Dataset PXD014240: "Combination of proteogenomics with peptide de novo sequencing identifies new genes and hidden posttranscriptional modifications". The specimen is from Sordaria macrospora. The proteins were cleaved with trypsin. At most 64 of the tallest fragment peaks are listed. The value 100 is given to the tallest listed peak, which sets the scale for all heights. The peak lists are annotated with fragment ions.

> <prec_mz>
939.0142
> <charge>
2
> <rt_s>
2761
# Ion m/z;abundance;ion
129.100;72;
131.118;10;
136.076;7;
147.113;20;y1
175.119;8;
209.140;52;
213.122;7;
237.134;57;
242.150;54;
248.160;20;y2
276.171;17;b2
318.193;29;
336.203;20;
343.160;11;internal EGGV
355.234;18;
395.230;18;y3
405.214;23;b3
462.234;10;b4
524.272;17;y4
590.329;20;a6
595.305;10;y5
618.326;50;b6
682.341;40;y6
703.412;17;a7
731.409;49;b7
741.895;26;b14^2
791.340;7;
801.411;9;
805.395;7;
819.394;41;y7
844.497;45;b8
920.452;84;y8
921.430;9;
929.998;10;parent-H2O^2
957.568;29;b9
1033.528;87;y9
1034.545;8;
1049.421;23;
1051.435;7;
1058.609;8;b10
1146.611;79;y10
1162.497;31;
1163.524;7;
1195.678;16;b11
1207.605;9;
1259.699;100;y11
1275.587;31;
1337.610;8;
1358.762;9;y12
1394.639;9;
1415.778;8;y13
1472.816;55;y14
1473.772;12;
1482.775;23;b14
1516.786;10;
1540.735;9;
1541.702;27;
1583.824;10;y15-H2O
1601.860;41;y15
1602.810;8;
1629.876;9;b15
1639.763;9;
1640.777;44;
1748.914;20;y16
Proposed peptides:
1. KFEGGVIIITHSAEFTK (confident)
Modifications: none
Chemical formula: C87H137N21O25
Calculated mass: 1876.0094 Da
Precursor error: +2.3 ppm
Intensity explained: 62%
Species: Sordaria macrospora
Measured neutral mass: 1876.014 Da